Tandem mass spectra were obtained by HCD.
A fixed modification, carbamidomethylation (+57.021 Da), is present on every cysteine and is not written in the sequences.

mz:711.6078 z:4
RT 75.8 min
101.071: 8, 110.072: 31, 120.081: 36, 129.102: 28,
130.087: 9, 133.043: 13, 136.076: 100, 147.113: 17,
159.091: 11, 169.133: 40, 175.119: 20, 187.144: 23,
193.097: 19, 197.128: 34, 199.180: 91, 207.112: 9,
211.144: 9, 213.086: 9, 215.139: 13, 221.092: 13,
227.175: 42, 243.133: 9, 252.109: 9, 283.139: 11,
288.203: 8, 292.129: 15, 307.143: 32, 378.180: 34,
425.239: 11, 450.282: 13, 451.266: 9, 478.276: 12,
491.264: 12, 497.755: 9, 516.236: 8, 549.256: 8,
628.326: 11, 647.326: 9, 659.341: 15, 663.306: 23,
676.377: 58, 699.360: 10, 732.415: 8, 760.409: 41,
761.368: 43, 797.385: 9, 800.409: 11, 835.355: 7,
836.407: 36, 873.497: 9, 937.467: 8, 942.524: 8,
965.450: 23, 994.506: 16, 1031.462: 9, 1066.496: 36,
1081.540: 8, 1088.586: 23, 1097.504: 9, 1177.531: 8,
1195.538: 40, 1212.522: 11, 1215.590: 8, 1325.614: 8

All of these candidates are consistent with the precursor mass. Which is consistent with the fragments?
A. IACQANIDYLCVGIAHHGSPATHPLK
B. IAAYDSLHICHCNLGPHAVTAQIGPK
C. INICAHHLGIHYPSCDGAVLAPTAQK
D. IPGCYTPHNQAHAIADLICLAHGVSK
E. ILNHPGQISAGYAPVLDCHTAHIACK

Answer: E (ILNHPGQISAGYAPVLDCHTAHIACK). The matched b and y ions number 1 for A, 2 for B, 2 for C, 2 for D and 19 for E.

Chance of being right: 0.99
Fragment annotation: imm(Y) at 136.08, a2 at 199.18, y13^2+ at 761.37, b2 at 227.18, b7 at 760.41, internal PV-CO at 169.13, y3 at 378.18, internal PV at 197.13, y2 at 307.14, imm(H) at 110.07, y1-H2O at 129.10, b11 at 1088.59, y11^2+ at 663.31, internal GY-CO at 193.10, y1 at 147.11, internal AGY at 292.13, a4 at 450.28, internal GY at 221.09, imm(C(cam)) at 133.04, y4 at 491.26, b4 at 478.28, internal PGQ at 283.14, y5 at 628.33, y10 at 1212.52, y7 at 800.41, internal PVLD at 425.24, y6 at 699.36, b8 at 873.50, y1-NH3 at 130.09, y9 at 1097.50, internal NH at 252.11, y11 at 1325.61, imm(Q) at 101.07, a7 at 732.42, y9^2+ at 549.26, y8 at 937.47, b9-H2O at 942.52